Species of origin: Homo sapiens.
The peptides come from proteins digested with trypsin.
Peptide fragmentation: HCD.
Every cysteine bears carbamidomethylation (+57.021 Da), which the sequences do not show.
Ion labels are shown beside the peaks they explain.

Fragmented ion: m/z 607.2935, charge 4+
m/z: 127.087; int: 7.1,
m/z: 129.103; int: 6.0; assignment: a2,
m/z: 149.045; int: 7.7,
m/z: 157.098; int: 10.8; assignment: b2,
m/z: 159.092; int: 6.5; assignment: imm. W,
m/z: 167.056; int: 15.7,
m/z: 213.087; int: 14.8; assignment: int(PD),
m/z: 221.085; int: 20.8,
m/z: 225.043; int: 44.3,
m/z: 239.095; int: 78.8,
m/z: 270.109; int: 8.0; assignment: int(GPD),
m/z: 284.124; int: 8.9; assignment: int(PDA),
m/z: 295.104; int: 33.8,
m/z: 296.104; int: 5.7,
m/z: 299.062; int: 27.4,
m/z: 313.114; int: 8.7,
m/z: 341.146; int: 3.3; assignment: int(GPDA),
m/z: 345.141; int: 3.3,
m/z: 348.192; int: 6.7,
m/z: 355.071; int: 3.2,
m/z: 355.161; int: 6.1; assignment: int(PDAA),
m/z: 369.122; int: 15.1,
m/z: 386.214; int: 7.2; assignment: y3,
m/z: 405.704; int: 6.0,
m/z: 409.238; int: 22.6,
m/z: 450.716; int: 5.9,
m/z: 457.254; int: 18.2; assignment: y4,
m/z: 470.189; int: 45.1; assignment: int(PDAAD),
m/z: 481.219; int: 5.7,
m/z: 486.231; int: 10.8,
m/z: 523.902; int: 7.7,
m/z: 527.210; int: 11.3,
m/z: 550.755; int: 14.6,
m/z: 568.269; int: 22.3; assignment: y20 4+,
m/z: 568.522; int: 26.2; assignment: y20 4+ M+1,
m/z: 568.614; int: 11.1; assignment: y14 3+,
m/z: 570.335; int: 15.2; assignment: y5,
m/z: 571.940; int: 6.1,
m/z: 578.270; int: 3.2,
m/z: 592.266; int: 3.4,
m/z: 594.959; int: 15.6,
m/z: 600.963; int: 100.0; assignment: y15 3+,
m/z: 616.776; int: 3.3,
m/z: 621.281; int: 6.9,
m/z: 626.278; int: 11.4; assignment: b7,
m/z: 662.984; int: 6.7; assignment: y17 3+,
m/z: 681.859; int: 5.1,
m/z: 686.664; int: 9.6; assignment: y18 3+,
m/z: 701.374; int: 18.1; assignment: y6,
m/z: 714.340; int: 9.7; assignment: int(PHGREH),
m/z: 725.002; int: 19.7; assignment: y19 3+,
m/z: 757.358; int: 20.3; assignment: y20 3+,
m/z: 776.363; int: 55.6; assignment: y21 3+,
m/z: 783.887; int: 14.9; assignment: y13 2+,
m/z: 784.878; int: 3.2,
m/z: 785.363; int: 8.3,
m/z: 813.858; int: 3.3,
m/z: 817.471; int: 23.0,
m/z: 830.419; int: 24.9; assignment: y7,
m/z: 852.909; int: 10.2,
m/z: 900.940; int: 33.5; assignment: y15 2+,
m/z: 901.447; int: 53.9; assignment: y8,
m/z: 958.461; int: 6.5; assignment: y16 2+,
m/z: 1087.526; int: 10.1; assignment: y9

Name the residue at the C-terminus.
The residue is arginine (R).

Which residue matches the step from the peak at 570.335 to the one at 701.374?
Observed difference: 131.039. Matching residue: methionine (M). Residue mass: 131.040.

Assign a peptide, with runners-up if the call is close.
VGPDAADPHGREHWAEMLANPR, 99%